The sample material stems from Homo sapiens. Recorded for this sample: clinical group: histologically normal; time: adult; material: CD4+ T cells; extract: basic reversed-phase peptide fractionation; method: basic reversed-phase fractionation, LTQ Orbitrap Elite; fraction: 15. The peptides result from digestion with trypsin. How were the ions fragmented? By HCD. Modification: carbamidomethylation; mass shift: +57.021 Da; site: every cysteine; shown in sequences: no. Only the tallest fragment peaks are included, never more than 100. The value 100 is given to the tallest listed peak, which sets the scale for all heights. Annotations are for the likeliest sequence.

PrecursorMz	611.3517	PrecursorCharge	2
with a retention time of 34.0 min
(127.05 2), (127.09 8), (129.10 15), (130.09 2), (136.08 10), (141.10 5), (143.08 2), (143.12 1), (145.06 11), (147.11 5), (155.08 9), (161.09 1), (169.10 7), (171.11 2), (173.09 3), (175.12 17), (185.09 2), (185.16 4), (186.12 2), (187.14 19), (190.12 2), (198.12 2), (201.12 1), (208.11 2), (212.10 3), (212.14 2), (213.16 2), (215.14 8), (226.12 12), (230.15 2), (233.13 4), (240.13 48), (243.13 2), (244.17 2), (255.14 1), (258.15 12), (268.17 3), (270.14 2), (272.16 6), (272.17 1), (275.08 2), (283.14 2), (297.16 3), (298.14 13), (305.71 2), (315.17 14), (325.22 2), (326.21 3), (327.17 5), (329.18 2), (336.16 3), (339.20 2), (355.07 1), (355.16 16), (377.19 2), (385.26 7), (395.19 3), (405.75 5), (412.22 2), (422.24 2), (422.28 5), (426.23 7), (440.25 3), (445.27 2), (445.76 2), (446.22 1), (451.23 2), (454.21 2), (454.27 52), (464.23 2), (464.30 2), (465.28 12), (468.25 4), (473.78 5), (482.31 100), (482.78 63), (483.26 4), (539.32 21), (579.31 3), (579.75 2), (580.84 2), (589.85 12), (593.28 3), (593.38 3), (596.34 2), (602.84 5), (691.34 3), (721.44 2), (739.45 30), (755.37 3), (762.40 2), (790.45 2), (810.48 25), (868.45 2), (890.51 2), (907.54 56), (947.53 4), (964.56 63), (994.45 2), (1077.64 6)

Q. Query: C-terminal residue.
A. R (arginine).

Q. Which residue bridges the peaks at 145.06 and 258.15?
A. Subtraction gives 113.09, which matches the residue mass of leucine or isoleucine (L/I) (113.08).

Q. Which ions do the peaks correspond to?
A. 482.31 is y4, 964.56 is y9, 482.78 is y9++, 907.54 is y8, 454.27 is y8++, 240.13 is b2-H2O, 739.45 is y6, 810.48 is y7, 539.32 is y10++, 175.12 is y1, 355.16 is internal GPAE, 315.17 is b3, 298.14 is internal PAE, 258.15 is b2, 465.28 is y4-NH3, 226.12 is internal GPA, 145.06 is b1, 155.08 is internal GP, 127.09 is internal GP-CO, 385.26 is y3, 426.23 is internal PAEK, 169.10 is internal PA, 1077.64 is y10, 405.75 is y7++, 473.78 is y9-H2O++, 141.10 is internal PA-CO, 602.84 is precursor-NH3++, 483.26 is b5, 947.53 is y9-NH3, 593.38 is y5-NH3, 297.16 is b3-H2O, 268.17 is internal LGP, 721.44 is y6-H2O, 464.30 is y4-H2O, 339.20 is internal LGPA, 412.22 is b4, 171.11 is internal LG, 445.76 is y8-NH3++, 890.51 is y8-NH3, 445.27 is y8-H2O++, 329.18 is internal AEK, 230.15 is a2, 305.71 is y5++, 143.12 is internal LG-CO

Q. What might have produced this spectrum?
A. (carb)-TLGPAEKPPLR [0.98]

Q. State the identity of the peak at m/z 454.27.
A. m/z 454.27: y8++, the last 8 residues (PAEKPPLR), charge 2+.

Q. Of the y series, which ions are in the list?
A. y1, y3, y4, y5, y6, y7, y8, y9 and y10.